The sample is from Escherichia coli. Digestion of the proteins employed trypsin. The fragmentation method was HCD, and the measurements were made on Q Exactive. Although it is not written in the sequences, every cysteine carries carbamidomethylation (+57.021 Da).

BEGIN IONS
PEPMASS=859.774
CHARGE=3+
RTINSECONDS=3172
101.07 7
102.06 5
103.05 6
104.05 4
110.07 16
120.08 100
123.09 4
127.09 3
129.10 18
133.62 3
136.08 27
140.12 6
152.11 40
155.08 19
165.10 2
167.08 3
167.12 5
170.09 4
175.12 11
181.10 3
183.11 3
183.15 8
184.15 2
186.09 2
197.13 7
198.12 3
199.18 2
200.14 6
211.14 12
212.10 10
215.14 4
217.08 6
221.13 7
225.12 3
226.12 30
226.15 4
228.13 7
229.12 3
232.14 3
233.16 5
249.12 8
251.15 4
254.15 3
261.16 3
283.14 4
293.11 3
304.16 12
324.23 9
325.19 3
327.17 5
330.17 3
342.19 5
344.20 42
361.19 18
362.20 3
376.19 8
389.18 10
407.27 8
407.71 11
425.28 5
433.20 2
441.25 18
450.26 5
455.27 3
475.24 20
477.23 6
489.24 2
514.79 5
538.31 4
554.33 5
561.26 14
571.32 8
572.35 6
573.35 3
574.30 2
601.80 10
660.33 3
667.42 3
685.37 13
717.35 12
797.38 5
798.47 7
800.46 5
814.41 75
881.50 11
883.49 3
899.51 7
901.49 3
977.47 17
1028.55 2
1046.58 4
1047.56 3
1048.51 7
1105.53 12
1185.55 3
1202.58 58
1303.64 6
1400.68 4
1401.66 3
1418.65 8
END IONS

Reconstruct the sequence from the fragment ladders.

The precursor appears at m/z 859.774 with charge 3+; its neutral mass is 2576.300 Da.

Reading the y ions from the C-terminus, with water plus a proton (19.018) as the start:
y1 175.12: +156.10 = R
y2 304.16: +129.04 = E
y3 433.20: +129.04 = E
y(n) 561.26: +128.06 = a gap, perhaps Q, or A + G
y(n) 660.33: +99.07 = V
y(n) 717.35: +57.02 = G
y(n) 814.41: +97.06 = P
y(n) 977.47: +163.06 = Y
y(n) 1048.51: +71.04 = A
y(n) 1105.53: +57.02 = G
y(n) 1202.58: +97.05 = P
y(n) 1303.64: +101.06 = T
y(n) 1418.65: +115.01 = D
End of the y ladder to MH+: 1158.66 = a stretch that the mass alone does not identify

Beginning at a proton (1.007), read the b ions from the N-terminus:
b(n) 344.20: +343.19 = a stretch that the mass alone does not identify
b(n) 475.24: +131.04 = M
b(n) 685.37: +210.13 = a gap, perhaps L/I + P
b(n) 899.51: +214.14 = a gap, perhaps L/I + T
b(n) 1046.58: +147.07 = F

Given the precursor mass, the b ion at 1046.58 and the y ion at 1418.65 break bonds that are 113.08 apart: L/I

Combined: [gap 343.19]M[gap 210.13][gap 214.14]FLDTPGAYPGV[gap 128.06]EER. These steps give only the mass of each gap. L stands for leucine or isoleucine, which have the same mass.

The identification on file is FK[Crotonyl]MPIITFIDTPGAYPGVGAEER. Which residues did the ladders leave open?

343.19 Da is FK[Crotonyl], whose residues add up to 343.190.
210.13 Da is PI, whose residues add up to 210.137.
214.14 Da is IT, whose residues add up to 214.132.
128.06 Da is GA, whose residues add up to 128.059.
Calculated mass 2576.298 Da; observed 2576.300 Da.

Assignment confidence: 99%
Labelled peaks:
mz,ion
102.06,imm E
104.05,imm M
120.08,imm F
127.09,int. PG-CO
136.08,imm Y
155.08,int. PG
175.12,y1
183.15,int. PI-CO
197.13,int. IT-H2O
211.14,int. PI
215.14,int. IT
217.08,int. DT
221.13,int. TF-CO
226.12,int. PGA
228.13,int. VGA
229.12,b3-H2O^2
233.16,int. FI-CO
249.12,int. TF
254.15,int. PGV
261.16,int. FI
304.16,y2
324.23,int. PII
327.17,b2-NH3
330.17,int. IDT
342.19,int. MPI
344.20,b2
376.19,int. FID
389.18,int. PGAY
407.71,y8^2
425.28,int. PIIT
433.20,y3
441.25,b7-H2O^2
450.26,b7^2
455.27,int. MPII
475.24,b3
477.23,int. TFID
489.24,y9^2
514.79,b8-H2O^2
561.26,y5
571.32,b9-H2O^2
601.80,y12^2
660.33,y6
685.37,b5
717.35,y7
797.38,y8-NH3
814.41,y8
881.50,b7-H2O
899.51,b7
977.47,y9
1046.58,b8
1048.51,y10
1105.53,y11
1185.55,y12-NH3
1202.58,y12
1303.64,y13
1418.65,y14